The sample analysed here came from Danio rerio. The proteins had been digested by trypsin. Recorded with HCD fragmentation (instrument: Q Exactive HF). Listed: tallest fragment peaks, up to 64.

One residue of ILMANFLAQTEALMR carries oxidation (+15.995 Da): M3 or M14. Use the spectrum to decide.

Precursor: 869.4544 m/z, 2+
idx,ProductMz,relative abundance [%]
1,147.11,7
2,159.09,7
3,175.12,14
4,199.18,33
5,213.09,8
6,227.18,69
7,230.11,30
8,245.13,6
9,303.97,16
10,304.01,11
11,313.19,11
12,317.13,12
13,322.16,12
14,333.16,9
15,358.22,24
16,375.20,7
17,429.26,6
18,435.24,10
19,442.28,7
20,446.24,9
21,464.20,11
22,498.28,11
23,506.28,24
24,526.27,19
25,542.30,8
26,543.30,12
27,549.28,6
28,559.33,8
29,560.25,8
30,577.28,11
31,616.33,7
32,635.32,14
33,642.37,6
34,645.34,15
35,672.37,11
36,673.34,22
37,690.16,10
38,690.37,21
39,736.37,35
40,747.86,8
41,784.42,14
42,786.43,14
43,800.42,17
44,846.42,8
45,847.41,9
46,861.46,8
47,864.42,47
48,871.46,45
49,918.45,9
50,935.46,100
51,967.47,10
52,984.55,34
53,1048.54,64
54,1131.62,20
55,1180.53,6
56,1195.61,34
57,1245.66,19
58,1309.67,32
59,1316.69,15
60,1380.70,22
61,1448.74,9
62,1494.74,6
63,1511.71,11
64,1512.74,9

Ion(s) y7 at 864.42, y8 at 935.46 and y9 at 1048.54: match for M14, no match for M3. It is on M14, making the peptide ILMANFLAQTEALM(+15.99)R.

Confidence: 0.99
Peaks accounted for:
935.46  y8
227.18  b2
1048.54  y9
864.42  y7
871.46  y8-CH4SO
736.37  y6
984.55  b9-H2O
1195.61  y10
199.18  a2
1309.67  y11
230.11  int(QT)
358.22  b3
506.28  y4
1380.70  y12
673.34  b6-NH3
690.37  b6
1131.62  y10-CH4SO
526.27  b5-NH3
1245.66  y11-CH4SO
800.42  y7-CH4SO
1316.69  y12-CH4SO
786.43  b7-NH3
175.12  y1
635.32  y5
317.13  int(MAN)
322.16  y2
543.30  b5
1511.71  y13
464.20  int(MANF)
435.24  y3
918.45  y8-NH3
847.41  y7-NH3
333.16  int(ANF)
446.24  int(ANFL)
747.86  y13-NH3^2+
846.42  y7-H2O
375.20  int(NFL)
442.28  y4-CH4SO
429.26  b4
245.13  int(LM)
1494.74  y13-NH3